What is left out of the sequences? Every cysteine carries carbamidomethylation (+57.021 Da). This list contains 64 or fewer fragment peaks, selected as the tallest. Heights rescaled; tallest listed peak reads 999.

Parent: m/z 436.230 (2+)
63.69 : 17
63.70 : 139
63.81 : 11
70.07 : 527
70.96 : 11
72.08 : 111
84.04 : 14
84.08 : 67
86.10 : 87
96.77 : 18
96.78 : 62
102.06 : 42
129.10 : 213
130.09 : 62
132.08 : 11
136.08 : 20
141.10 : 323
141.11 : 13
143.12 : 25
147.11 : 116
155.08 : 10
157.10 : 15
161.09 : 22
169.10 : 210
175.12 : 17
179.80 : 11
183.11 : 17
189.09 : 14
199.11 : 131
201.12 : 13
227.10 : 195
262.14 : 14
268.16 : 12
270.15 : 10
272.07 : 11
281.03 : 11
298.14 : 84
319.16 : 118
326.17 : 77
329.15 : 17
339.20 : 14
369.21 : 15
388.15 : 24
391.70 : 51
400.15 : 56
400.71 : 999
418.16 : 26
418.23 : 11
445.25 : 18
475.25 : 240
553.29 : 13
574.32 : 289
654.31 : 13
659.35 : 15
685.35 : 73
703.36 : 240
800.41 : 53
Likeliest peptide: APEVGVGDK
Estimated probability: 99%
Other candidates: none found
Theoretical neutral mass: 870.4447 Da
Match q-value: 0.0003
Termini: one end was not made by the enzyme
Ion assignments: 70.07 = immonium P; 72.08 = immonium V; 84.04 = immonium E-H2O; 84.08 = immonium K-NH3; 102.06 = immonium E; 129.10 = y1-H2O; 130.09 = y1-NH3; 141.10 = a2; 147.11 = y1; 157.10 = internal VG; 169.10 = b2; 199.11 = internal PE-CO; 227.10 = internal PE; 262.14 = y2; 270.15 = a3; 298.14 = b3; 319.16 = y3; 326.17 = internal PEV; 329.15 = internal GVGD; 391.70 = y8-H2O++; 400.71 = y8++; 418.23 = y4; 475.25 = y5; 553.29 = b6; 574.32 = y6; 685.35 = y7-H2O; 703.36 = y7; 800.41 = y8

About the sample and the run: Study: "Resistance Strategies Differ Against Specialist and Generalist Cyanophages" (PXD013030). Sample details: organism: Synechococcus; treatment: cyanophage infection. The protease here was trypsin. Mass spectrometer Q Exactive, fragmentation HCD.